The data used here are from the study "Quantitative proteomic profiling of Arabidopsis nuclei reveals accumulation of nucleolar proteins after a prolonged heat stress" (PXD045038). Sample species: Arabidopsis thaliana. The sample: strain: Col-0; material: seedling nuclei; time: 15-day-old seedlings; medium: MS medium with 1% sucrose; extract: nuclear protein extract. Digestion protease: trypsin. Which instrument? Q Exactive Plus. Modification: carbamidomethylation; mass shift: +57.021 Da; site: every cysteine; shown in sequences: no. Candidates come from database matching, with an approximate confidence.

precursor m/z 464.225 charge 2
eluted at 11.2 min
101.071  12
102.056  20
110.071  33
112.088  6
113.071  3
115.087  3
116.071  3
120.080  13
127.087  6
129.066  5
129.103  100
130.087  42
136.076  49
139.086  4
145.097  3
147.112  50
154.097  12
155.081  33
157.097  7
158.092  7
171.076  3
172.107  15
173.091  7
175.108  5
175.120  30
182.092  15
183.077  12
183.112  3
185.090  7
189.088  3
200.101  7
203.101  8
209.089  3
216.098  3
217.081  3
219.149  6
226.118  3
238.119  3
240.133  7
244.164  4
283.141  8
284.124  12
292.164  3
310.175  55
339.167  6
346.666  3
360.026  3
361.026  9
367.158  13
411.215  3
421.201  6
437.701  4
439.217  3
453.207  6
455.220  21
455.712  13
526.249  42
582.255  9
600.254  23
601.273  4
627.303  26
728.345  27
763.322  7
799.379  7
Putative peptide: QATTSEYK
How sure: 0.99
Formula: C39H62N10O16
Matched intensity: 71%
Bond coverage: 6 of 7
Assigned peaks: y1 147.112; y2 310.175; y3 439.217; y4 526.249; y6 728.345; y7 799.379; b2 200.101; y1-18 129.103; y1-17 130.087; y2-18 292.164; b2-18 182.092; b2-17 183.077; b3-18 283.141; b3-17 284.124; b6-18 600.254; b7-18 763.322; a1 101.071; a2 172.107; prec-18(2+) 455.220; prec-17(2+) 455.712; internal AT-28 145.097; internal AT-18 155.081; internal TS-18 171.076; internal AT 173.091; internal TT-28 175.108; internal TT-18 185.090; internal TS 189.088; internal TT 203.101; internal SE 217.081; immonium E 102.056; immonium Y 136.076